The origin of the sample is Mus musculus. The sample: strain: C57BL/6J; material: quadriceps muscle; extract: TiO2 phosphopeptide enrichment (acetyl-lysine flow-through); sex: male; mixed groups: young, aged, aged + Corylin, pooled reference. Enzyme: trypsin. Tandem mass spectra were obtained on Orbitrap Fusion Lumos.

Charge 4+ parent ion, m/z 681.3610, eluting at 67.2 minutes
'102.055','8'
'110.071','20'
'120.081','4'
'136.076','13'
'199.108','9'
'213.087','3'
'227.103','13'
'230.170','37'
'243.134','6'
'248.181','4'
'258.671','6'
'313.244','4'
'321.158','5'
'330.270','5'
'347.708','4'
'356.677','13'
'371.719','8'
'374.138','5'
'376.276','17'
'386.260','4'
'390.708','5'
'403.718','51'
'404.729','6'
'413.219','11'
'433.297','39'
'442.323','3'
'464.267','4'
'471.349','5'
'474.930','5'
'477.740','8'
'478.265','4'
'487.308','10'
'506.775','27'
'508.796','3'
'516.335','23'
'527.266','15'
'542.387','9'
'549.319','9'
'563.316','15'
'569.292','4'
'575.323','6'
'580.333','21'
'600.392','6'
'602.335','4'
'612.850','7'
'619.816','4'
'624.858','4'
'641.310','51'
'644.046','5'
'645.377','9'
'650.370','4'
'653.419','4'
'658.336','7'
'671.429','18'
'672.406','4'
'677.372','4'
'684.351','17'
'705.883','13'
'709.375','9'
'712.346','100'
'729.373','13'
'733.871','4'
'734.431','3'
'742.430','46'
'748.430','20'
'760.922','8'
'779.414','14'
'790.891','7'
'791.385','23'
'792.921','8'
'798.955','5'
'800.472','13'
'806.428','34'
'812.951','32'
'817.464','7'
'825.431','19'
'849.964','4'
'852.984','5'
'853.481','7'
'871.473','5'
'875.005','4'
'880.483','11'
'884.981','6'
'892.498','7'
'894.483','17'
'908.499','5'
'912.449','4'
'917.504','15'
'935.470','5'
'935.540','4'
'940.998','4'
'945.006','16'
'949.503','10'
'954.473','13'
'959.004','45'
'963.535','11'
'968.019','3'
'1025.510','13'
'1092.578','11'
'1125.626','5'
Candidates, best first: unidentified
Precursor neutral mass: 2721.415 Da